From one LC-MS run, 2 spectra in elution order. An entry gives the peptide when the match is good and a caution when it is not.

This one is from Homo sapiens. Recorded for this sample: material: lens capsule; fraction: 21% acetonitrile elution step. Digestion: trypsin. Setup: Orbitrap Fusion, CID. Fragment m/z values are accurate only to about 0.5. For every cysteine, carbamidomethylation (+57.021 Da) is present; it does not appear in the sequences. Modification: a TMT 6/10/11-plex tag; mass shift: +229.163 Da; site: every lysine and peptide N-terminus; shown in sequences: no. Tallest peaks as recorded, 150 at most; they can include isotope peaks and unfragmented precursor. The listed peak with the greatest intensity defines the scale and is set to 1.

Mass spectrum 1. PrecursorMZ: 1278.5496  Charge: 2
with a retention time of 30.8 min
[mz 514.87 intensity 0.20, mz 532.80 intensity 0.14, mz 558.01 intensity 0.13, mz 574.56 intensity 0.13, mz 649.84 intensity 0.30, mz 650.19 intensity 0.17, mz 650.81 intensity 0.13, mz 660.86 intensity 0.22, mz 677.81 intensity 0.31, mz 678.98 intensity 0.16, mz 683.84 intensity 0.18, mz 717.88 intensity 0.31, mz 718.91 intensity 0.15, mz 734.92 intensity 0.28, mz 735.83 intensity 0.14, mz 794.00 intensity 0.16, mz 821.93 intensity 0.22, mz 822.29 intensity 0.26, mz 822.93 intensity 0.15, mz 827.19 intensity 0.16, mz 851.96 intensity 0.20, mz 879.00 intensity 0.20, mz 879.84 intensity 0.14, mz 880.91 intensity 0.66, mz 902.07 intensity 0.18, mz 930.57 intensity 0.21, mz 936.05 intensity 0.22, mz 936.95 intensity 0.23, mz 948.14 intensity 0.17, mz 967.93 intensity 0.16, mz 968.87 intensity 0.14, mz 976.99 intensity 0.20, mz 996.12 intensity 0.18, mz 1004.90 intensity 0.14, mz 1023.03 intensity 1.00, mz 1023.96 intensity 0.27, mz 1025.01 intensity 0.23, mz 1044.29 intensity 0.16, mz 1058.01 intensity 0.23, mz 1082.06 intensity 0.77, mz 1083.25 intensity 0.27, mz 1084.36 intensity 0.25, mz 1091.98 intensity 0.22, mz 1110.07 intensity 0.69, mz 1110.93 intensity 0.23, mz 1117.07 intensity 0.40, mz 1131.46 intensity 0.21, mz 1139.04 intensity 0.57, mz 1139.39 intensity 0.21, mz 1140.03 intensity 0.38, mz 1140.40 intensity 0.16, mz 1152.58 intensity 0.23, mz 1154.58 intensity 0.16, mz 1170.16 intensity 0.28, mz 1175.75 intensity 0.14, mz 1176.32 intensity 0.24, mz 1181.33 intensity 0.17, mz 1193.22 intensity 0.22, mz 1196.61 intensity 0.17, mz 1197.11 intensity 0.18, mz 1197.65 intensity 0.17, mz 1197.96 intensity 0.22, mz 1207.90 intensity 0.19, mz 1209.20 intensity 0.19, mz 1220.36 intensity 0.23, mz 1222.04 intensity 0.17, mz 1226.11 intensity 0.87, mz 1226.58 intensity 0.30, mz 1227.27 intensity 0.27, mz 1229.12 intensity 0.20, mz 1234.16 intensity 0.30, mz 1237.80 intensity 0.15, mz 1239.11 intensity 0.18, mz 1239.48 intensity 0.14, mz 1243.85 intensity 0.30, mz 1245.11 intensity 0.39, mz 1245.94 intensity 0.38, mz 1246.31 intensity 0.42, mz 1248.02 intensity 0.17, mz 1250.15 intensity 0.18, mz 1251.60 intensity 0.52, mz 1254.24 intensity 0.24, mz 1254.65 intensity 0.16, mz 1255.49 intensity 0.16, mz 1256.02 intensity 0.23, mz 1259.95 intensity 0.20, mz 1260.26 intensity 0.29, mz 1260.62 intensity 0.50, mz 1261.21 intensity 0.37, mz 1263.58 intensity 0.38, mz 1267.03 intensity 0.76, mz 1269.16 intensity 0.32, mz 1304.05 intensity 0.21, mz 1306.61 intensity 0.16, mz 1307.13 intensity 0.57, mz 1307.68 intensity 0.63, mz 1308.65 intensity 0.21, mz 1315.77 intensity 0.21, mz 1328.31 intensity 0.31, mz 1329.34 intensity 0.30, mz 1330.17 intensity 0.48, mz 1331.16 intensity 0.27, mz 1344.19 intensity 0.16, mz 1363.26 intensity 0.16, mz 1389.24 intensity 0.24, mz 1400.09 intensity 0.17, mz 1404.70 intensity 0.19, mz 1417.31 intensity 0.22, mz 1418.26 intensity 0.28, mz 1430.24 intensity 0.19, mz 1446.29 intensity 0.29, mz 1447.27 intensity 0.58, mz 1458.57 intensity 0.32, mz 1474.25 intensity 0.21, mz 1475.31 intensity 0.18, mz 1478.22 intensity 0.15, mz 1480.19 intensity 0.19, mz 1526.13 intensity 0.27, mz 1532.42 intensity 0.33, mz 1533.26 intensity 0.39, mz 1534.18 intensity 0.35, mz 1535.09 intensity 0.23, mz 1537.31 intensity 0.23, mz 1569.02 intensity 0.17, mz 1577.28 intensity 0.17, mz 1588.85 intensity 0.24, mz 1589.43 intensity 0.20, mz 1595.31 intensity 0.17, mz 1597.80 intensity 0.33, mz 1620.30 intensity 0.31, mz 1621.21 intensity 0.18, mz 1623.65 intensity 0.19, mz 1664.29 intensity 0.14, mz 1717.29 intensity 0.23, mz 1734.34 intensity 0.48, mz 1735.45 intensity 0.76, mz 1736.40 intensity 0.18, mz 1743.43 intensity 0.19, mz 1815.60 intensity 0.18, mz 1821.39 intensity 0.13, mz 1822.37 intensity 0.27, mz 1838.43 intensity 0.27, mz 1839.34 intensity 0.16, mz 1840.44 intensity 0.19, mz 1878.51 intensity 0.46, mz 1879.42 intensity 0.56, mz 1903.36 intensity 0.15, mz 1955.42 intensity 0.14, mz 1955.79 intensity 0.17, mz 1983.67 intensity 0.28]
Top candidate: GGGGGYGSGGSSYGSGGGSYGSGGGGGGGR (confidence 0.99)
Mods: only the fixed ones; Mass error: -0.5 ppm; Share of listed intensity explained: 33%; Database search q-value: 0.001; Taxon: Homo sapiens
Ions assigned:
mz,ion
514.87,b5
660.86,y9
717.88,y10
718.91,y10 iso1
734.92,b7
735.83,b7 iso1
794.00,a8
821.93,b8
879.00,b9
879.84,b9 iso1
880.91,y11
936.05,b10
967.93,y12
1023.03,b11
1023.96,b11 iso1
1082.06,y14
1083.25,y14 iso1
1110.07,b12
1110.93,b12 iso1
1139.04,y15
1226.11,y16
1269.16,p-H2O++
1330.17,b14
1331.16,b14 iso1
1417.31,b15
1446.29,y18
1474.25,b16
1475.31,b16 iso1
1533.26,y19
1534.18,y19 iso1
1620.30,y20
1621.21,y20 iso1
1717.29,y22-NH3
1734.34,y22
1821.39,y23
1838.43,b20
1839.34,b20 iso1
1878.51,y24
1879.42,y24 iso1

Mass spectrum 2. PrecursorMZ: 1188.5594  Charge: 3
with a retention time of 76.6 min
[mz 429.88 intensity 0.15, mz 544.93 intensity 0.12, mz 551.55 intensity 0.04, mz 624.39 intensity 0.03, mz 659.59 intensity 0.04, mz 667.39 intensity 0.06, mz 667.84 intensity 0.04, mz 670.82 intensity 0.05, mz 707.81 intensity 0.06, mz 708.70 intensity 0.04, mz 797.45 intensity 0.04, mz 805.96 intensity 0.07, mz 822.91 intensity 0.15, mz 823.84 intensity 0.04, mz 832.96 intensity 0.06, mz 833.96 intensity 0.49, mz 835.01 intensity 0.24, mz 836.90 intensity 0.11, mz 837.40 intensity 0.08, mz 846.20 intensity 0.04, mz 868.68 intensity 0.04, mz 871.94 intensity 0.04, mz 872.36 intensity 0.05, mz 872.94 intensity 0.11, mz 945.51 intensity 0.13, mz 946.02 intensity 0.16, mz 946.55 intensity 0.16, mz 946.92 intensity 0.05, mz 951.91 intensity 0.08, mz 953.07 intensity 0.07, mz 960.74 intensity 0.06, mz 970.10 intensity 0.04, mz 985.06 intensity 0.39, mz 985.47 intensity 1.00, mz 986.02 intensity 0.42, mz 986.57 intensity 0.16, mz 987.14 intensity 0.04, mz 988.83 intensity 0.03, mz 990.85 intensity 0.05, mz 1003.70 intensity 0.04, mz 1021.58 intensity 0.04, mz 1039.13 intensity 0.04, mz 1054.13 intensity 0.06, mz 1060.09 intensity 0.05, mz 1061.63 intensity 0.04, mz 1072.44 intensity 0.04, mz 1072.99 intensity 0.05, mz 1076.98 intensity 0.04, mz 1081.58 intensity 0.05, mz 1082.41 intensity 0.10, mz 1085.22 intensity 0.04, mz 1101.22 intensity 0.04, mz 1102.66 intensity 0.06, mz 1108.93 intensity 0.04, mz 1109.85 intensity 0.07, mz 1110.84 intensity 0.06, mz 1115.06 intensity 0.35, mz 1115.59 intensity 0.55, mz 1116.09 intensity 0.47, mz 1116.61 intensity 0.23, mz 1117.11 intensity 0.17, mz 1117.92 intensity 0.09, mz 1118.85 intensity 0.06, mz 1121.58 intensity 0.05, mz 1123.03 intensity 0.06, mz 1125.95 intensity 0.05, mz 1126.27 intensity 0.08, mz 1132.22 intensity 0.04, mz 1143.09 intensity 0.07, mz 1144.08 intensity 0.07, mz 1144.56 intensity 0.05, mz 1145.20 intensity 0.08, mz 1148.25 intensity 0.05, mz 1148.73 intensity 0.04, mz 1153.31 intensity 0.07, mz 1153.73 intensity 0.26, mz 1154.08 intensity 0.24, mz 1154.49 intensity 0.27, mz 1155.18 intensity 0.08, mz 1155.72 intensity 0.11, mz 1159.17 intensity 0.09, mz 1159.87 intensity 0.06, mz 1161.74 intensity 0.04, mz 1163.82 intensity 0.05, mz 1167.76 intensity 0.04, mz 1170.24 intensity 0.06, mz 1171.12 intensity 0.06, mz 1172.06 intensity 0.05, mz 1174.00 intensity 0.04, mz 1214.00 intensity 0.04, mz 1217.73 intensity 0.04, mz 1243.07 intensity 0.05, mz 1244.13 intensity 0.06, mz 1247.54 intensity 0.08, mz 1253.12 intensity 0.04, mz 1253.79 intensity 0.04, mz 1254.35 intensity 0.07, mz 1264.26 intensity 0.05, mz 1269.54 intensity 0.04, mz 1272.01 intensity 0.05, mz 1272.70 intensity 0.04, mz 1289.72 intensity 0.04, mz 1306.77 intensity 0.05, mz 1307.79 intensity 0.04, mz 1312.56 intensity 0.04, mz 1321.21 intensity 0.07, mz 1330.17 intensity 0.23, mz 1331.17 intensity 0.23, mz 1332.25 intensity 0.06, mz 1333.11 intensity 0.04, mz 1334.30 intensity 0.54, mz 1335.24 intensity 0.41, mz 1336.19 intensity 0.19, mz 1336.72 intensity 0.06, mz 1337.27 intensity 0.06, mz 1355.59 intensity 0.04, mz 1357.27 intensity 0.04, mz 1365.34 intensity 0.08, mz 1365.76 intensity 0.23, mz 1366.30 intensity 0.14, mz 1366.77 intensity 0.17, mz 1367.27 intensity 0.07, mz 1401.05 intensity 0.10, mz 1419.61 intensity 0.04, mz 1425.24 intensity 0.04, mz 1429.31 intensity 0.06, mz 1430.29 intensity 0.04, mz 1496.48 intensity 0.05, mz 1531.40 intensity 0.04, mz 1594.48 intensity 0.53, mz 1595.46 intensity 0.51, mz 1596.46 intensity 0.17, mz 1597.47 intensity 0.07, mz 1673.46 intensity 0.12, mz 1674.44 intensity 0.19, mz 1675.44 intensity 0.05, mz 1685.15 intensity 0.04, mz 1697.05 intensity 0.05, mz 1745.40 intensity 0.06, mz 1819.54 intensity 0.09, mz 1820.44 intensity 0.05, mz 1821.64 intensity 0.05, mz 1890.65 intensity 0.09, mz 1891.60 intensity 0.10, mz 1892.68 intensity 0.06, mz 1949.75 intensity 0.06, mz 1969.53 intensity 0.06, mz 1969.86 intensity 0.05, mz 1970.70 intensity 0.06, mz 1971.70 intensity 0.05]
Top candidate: Q[Deamidated]QPSYPQQFPYPQAPFVSQYEN[Deamidated]YDPASR (confidence 0.40) or QQ[Deamidated]PSYPQQFPYPQAPFVSQYEN[Deamidated]YDPASR (confidence 0.15) or QQPSYPQQ[Deamidated]FPYPQAPFVSQYEN[Deamidated]YDPASR (confidence 0.05) or QQPSYPQQFPYPQ[Deamidated]APFVSQYEN[Deamidated]YDPASR (confidence 0.05)
The doubt is over which residue is modified.
Ions assigned (best match):
mz,ion
429.88,y4
544.93,y5
822.91,y7
823.84,y7 iso1
833.96,b5
835.01,b5 iso1
836.90,y14++
872.94,y15++
946.02,b14++
951.91,y8
985.47,y17++
1115.06,y9
1115.59,y19++
1243.07,y10
1330.17,y11
1331.17,y11 iso1
1334.30,b9
1335.24,b9 iso1
1365.76,y23++
1429.31,y12
1430.29,y12 iso1
1594.48,b11
1595.46,b11 iso1
1673.46,y14
1674.44,b12-NH3
1675.44,b12-NH3 iso1
1819.54,b13
1820.44,b13 iso1
1890.65,b14
1891.60,b14 iso1
1969.53,y17